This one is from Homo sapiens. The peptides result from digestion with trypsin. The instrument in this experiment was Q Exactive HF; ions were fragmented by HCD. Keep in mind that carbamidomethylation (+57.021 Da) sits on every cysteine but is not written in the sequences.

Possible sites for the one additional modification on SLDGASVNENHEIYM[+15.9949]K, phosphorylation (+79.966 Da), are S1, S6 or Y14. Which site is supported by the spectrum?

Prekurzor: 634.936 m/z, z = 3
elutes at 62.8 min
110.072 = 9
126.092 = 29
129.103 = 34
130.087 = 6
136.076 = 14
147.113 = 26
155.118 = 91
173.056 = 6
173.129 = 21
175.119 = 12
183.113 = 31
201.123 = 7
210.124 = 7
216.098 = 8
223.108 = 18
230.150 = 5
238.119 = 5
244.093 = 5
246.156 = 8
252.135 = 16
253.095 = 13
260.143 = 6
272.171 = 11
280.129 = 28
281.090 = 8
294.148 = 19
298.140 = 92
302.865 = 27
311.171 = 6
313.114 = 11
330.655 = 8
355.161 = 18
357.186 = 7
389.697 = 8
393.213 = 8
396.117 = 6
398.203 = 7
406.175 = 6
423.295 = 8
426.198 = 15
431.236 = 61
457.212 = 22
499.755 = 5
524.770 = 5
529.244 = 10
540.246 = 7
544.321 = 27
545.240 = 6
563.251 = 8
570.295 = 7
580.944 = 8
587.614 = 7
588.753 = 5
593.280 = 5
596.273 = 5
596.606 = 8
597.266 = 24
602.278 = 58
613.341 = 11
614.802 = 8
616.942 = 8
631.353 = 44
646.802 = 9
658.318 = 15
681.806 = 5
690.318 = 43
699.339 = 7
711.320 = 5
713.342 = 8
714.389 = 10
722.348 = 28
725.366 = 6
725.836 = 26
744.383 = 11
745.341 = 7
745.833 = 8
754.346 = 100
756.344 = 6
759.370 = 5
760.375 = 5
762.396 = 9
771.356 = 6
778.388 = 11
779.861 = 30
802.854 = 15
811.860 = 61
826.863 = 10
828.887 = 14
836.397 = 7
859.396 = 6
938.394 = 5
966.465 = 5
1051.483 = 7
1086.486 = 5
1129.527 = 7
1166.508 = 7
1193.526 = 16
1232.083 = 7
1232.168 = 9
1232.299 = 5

y11^2 at 690.318, y13^2 at 754.346 and y14^2 at 811.860 can be explained by S1 but not by S6. y11^2 at 690.318, y13^2 at 754.346 and y14^2 at 811.860 will fit S1 but will not fit Y14. So it is S1: S[+79.9663]LDGASVNENHEIYM[+15.9949]K.

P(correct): 99%
Peak annotations: 110.072: immonium H, 129.103: y1-H2O, 130.087: y1-NH3, 136.076: immonium Y, 147.113: y1, 173.056: int DG, 183.113: b2-H3PO4, 216.098: int GAS, 230.150: y2-CH4SO, 244.093: int NE, 253.095: a2, 281.090: b2, 294.148: y2, 298.140: b3-H3PO4, 355.161: b4-H3PO4, 393.213: y3-CH4SO, 396.117: b3, 426.198: b5-H3PO4, 457.212: y3, 540.246: y8^2, 570.295: y4, 588.753: y9-NH3^2, 597.266: y9^2, 602.278: parent-H3PO4^3, 614.802: y10-CH4SO^2, 646.802: y10^2, 658.318: y11-CH4SO^2, 681.806: y11-NH3^2, 690.318: y11^2, 699.339: y5, 722.348: y13-CH4SO^2, 725.836: y12^2, 745.341: y13-H2O^2, 745.833: y13-NH3^2, 754.346: y13^2, 756.344: b14-H3PO4^2, 779.861: y14-CH4SO^2, 802.854: y14-H2O^2, 811.860: y14^2, 836.397: y6, 859.396: y15-H2O^2, 1129.527: y9-CH4SO, 1193.526: y9